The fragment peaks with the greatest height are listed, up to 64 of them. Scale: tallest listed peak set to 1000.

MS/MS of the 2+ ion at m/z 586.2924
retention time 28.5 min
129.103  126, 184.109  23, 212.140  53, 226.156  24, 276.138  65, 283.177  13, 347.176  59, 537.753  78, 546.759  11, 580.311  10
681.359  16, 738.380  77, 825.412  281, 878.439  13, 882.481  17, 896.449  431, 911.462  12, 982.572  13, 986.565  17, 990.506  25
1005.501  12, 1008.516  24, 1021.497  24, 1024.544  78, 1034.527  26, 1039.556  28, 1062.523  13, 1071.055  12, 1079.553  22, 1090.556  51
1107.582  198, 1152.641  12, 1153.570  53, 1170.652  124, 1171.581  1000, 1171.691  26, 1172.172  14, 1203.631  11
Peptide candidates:
1. M(ox)KASGTLREY (near certain)
Calculated monoisotopic mass: 1170.5703 Da; Intensity explained: 69%; Protein match: Large ribosomal subunit protein eL20 (RPL18A, Q02543); Protein positions: 1-10
Assigned peaks:
129.103  126 unknown, 184.109  23 unknown, 212.140  53 b_2-CH4SO+, 226.156  24 unknown, 276.138  65 b_2+, 283.177  13 b_3-CH4SO+, 347.176  59 b_3+, 537.753  78 unknown, 546.759  11 unknown, 580.311  10 y_4+
681.359  16 y_5+, 738.380  77 y_6+, 825.412  281 y_7+, 878.439  13 y_8-H2O+, 882.481  17 unknown, 896.449  431 y_8+, 911.462  12 unknown, 982.572  13 unknown, 986.565  17 unknown, 990.506  25 b_9+
1005.501  12 unknown, 1008.516  24 unknown, 1021.497  24 unknown, 1024.544  78 y_9+, 1034.527  26 unknown, 1039.556  28 unknown, 1062.523  13 unknown, 1071.055  12 unknown, 1079.553  22 unknown, 1090.556  51 unknown
1107.582  198 unknown, 1152.641  12 unknown, 1153.570  53 unknown, 1170.652  124 unknown, 1171.581  1000 p+, 1171.691  26 unknown, 1172.172  14 unknown, 1203.631  11 unknown

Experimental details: Species sampled: Homo sapiens. Immunopeptidomics of the human ECN90 beta-cell line, resting or exposed to interferon-alpha, to see how the cytokine changes the HLA class I peptide repertoire. Only interferon-alpha-treated runs are present in this subset, with biological replicates split into odd and even HPLC fractions. The sample: strain: ECN90 beta-cell line; material: pancreatic beta cells; treatment: interferon-alpha; fraction: odd HPLC fractions pool. Data were acquired on peptides that had not been treated with a protease. Acquisition was done on Q Exactive HF.